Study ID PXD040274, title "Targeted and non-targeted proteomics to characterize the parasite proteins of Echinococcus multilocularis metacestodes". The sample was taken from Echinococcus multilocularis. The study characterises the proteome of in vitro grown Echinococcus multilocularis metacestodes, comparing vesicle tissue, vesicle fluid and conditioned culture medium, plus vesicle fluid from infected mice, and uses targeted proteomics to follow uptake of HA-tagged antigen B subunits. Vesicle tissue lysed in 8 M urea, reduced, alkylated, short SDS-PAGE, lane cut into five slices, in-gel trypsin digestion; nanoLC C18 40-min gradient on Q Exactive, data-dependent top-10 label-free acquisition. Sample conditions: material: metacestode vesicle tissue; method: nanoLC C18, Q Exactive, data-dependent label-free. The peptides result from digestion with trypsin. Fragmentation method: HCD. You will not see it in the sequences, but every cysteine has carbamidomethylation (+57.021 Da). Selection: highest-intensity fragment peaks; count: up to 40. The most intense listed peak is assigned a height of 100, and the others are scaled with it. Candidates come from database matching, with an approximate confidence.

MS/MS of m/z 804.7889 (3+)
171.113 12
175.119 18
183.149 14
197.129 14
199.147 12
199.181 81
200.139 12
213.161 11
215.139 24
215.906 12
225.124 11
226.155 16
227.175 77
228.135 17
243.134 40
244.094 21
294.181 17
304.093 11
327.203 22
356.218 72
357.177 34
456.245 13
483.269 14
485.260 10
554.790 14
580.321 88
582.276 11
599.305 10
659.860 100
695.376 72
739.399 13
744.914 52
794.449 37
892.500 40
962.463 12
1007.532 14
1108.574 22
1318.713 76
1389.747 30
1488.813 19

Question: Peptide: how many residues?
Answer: 22 residues in total.

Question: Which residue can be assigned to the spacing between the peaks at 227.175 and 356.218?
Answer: The spacing of 129.043 matches glutamate (E), whose residue mass is 129.043.

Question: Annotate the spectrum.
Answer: 175.119 y1 +R | 483.269 y4 +PPN | 580.321 y5 +P | 892.500 y8 +SPK | 1007.532 y9 +D | 1108.574 y10 +T | 554.790 y10++ | 1318.713 y12 +PI | 659.860 y12++ | 1389.747 y13 +A | 695.376 y13++ | 1488.813 y14 +V | 744.914 y14++ | 794.449 y15++ +V | 227.175 b2 +LL | 356.218 b3 +E | 199.181 a2 | 171.113 int(VA) | 197.129 int(IT-H2O) | 200.139 int(NL-CO) | 213.161 int(LV) | 215.139 int(IT) | 225.124 int(LE-H2O) | 226.155 int(PK) | 228.135 int(NL) | 243.134 int(LE) | 244.094 int(EN) | 327.203 int(NLV) | 357.177 int(IEN) | 456.245 int(ENLV) | 485.260 int(LEIE)

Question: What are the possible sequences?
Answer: LLEIENLVVAPITDSPKPPPNR
Estimated probability: 99%